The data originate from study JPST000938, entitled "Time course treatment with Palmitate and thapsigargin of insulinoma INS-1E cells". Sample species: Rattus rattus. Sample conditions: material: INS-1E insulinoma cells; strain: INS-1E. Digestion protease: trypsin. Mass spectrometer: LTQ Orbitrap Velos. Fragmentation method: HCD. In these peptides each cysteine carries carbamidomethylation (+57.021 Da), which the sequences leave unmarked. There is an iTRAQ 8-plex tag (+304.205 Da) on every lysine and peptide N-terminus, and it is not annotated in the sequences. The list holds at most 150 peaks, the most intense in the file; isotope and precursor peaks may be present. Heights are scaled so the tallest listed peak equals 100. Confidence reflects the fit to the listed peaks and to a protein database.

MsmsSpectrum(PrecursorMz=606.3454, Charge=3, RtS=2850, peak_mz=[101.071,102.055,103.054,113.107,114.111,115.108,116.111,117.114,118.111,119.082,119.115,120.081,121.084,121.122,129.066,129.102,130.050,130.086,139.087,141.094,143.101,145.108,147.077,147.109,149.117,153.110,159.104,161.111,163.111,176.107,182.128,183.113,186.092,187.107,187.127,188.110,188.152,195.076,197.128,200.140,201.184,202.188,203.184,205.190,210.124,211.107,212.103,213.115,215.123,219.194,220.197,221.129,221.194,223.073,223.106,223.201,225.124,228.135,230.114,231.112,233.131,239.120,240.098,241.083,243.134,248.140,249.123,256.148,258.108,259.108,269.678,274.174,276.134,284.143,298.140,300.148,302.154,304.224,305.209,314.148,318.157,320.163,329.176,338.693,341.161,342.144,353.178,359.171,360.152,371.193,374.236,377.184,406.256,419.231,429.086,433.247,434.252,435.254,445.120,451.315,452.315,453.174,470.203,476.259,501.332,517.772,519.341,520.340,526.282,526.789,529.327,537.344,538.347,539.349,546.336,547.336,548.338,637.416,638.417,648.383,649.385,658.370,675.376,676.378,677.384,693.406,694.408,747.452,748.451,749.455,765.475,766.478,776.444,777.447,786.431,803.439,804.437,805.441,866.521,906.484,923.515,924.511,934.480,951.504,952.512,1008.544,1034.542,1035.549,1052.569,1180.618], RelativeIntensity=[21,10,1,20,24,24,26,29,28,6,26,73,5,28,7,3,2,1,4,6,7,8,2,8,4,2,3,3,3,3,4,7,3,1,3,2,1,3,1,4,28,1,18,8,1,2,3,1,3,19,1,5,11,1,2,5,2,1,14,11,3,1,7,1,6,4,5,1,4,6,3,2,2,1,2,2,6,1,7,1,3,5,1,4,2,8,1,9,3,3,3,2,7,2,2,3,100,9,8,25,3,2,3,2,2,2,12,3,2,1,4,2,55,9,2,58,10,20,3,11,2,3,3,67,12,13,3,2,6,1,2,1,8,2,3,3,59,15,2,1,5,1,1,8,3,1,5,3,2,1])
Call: ELEQFTQVSK
ID confidence: 0.99
Monoisotopic mass: 1816.0192 Da | Intensity explained: 69% | Backbone bonds with an ion: 9 of 9 | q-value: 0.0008 | Protein match: NADH dehydrogenase [ubiquinone] 1 beta subcomplex subunit 10 (Ndufb10, A6HCX0) | Neutral mass: 1816.014 Da | Residues whose order the peaks leave open: none
Peaks accounted for: immonium Q at 101.071; immonium E at 102.055; reporter ion at 113.107; reporter ion at 114.111; reporter ion at 115.108; reporter ion at 116.111; reporter ion at 117.114; reporter ion at 118.111; reporter ion at 119.115; reporter ion at 121.122; VS internal at 187.107; QV-CO internal at 200.140; TQ-H2O internal at 212.103; FT-CO internal at 221.129; LE-H2O internal at 225.124; QV internal at 228.135; TQ internal at 230.114; FT-H2O internal at 231.112; EQ-H2O internal at 240.098; LE internal at 243.134; QF-CO internal at 248.140; FT internal at 249.123; EQ internal at 258.108; y_2^2 at 269.678; QF internal at 276.134; intact tag at 305.209; TQV internal at 329.176; LEQ-H2O internal at 353.178; QFT-H2O internal at 359.171; LEQ internal at 371.193; y_4-H2O^2 at 374.236; QFT internal at 377.184; a_1 at 406.256; b_1 at 434.252; b_1 M+1 at 435.254; y_1 at 451.315; y_1 M+1 at 452.315; a_2 at 519.341; y_2-H2O at 520.340; b_2-H2O at 529.327; y_2 at 538.347; y_2 M+1 at 539.349; b_2 at 547.336; b_2 M+1 at 548.338; y_3 at 637.416; y_3 M+1 at 638.417; a_3 at 648.383; a_3 M+1 at 649.385; b_3-H2O at 658.370; b_3 at 676.378; b_3 M+1 at 677.384; y_4-NH3 at 748.451; y_4-NH3 M+1 at 749.455; y_4 at 765.475; y_4 M+1 at 766.478; a_4 at 776.444; a_4 M+1 at 777.447; b_4-H2O at 786.431; b_4 at 804.437; b_4 M+1 at 805.441; y_5 at 866.521; a_5 at 923.515; a_5 M+1 at 924.511; b_5-NH3 at 934.480; b_5 at 951.504; b_5 M+1 at 952.512; b_6-H2O at 1034.542; b_6-H2O M+1 at 1035.549; b_7 at 1180.618